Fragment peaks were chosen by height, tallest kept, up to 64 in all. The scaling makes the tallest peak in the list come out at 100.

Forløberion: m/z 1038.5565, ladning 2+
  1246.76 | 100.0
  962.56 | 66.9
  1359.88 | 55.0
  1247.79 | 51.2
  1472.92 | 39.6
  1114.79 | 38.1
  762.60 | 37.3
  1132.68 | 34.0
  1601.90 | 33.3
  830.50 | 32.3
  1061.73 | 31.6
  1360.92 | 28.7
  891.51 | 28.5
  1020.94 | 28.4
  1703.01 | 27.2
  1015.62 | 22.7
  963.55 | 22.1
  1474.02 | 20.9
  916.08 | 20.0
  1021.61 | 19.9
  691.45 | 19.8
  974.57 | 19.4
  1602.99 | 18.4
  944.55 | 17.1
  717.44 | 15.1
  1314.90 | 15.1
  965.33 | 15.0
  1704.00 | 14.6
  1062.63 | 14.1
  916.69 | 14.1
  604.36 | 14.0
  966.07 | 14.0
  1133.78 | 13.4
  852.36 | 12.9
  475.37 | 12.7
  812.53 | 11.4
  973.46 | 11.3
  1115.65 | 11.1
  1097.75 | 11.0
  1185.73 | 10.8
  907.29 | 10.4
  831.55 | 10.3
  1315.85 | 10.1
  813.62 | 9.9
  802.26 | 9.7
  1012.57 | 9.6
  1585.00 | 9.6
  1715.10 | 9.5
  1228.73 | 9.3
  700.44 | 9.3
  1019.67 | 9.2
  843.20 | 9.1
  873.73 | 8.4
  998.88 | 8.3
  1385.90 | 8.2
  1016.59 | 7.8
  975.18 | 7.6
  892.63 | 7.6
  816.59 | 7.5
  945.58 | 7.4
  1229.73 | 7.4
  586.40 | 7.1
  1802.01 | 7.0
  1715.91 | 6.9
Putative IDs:
1. MNKTELINAVAEASELSKK, 99%
Modifications: none; Formula: C88H154N24O31S; Calculated mass: 2075.0933 Da; Matched intensity: 78%; Cleavages seen: 13 of 18; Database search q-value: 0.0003; Source protein: DNA-binding protein HU 1 (hbs, P08821)
Peak labels:
691.45: y6
762.60: y7 +A
891.51: y8 +E
962.56: y9 +A
1061.73: y10 +V
1132.68: y11 +A
1246.76: y12 +N
1359.88: y13 +I
1472.92: y14 +L
1703.01: y16 +TE
916.08: y17^2 +K
717.44: b6
830.50: b7 +I
944.55: b8 +N
1015.62: b9 +A
1114.79: b10 +V
1185.73: b11 +A
1314.90: b12 +E
1385.90: b13 +A
1715.10: b16 +SEL
1802.01: b17 +S
1228.73: y12-18
843.20: y16-18^2
907.29: y17-18^2
700.44: b6-17
812.53: b7-18
1097.75: b10-17
475.37: y4 or b4
604.36: b5 or y5
1601.90: y15 or b15
831.55: b7 iso1
892.63: y8 iso1
963.55: y9 iso1
1016.59: b9 iso1
1062.63: y10 iso1
1133.78: y11 iso1
1247.79: y12 iso1
1315.85: b12 iso1
1360.92: y13 iso1
1474.02: y14 iso1
1704.00: y16 iso1
1715.91: b16 iso1

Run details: The specimen is from Bacillus subtilis subsp. subtilis str. 168. Conditions of this sample: strain: 168 trp+; material: cells (intracellular proteins); extract: Arg-C digest; method: LTQ Orbitrap Elite, CID. Precursors were fragmented using CID. Low-resolution MS/MS; allow 0.5 m/z on fragment masses.